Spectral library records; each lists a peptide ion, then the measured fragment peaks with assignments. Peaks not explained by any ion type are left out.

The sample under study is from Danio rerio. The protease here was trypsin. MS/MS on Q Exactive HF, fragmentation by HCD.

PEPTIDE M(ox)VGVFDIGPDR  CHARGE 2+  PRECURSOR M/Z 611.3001
| 120.081 | 100 | [immonium F]
| 175.120 | 24 | [y1+]
| 219.117 | 87 | [a2+]
| 247.111 | 34 | [b2+]
| 304.132 | 25 | [b3+]
| 444.218 | 24 | [y4+]
| 557.304 | 38 | [y5+]
| 579.299 | 8 | [p-CH4SO++]
| 672.335 | 17 | [y6+]
| 819.401 | 54 | [y7+]
| 918.473 | 12 | [y8+]
| 975.491 | 86 | [y9+]
| 1074.562 | 8 | [y10+]
Conf.: 0.99

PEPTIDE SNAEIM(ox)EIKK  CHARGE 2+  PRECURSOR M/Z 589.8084
| 129.103 | 100 | [y1-H2O+]
| 130.087 | 22 | [y1-NH3+]
| 147.113 | 96 | [y1+]
| 202.082 | 69 | [b2+]
| 273.121 | 15 | [b3+]
| 275.210 | 17 | [y2+]
| 385.137 | 14 | [b4-NH3+]
| 489.276 | 15 | [y8++]
| 546.296 | 14 | [y9++]
| 580.797 | 46 | [p-H2O++]
| 664.377 | 27 | [y5+]
| 713.466 | 14 | [y6-CH4SO+]
| 777.462 | 30 | [y6+]
| 906.512 | 34 | [y7+]
| 913.546 | 14 | [y8-CH4SO+]
| 977.531 | 46 | [y8+]
Conf.: 0.99

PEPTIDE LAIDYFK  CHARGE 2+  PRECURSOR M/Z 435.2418
| 120.081 | 100 | [immonium F]
| 129.102 | 36 | [y1-H2O+]
| 130.087 | 15 | [y1-NH3+]
| 136.076 | 59 | [immonium Y]
| 147.113 | 28 | [y1+]
| 157.134 | 25 | [a2+]
| 185.129 | 27 | [b2+]
| 294.181 | 21 | [y2+]
| 457.244 | 10 | [y3+]
| 572.274 | 14 | [y4+]
| 685.356 | 22 | [y5+]
| 756.389 | 27 | [y6+]
Conf.: 0.99